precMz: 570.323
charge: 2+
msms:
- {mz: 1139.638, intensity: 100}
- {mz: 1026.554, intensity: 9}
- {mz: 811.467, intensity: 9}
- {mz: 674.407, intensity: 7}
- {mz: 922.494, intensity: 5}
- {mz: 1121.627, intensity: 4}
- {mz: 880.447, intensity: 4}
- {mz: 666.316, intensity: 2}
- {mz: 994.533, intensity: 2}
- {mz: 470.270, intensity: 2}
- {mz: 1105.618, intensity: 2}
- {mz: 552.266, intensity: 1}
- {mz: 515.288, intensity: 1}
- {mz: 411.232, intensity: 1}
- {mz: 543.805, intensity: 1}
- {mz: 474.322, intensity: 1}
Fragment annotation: {"y_3": 474.322, "y_5": 674.407, "y_6": 811.467, "y_7^2+": 470.270, "y_8": 1026.554, "b_6": 666.316, "b_7": 880.447, "y_7-NH3": 922.494, "prec": 1139.638}
Matches:
  ISQHEAK[hydroxyisobutyryl]IK (90%)
PTMs: hydroxyisobutyrylation on K7
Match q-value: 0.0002
Observed mass: 1138.631 Da

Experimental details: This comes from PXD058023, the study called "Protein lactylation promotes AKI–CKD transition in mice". organism=Mus musculus. Sample details: material: kidney. The peptides result from digestion with trypsin. The data come from timsTOF Pro. Charge deconvolution was applied to those fragments whose charge was readable.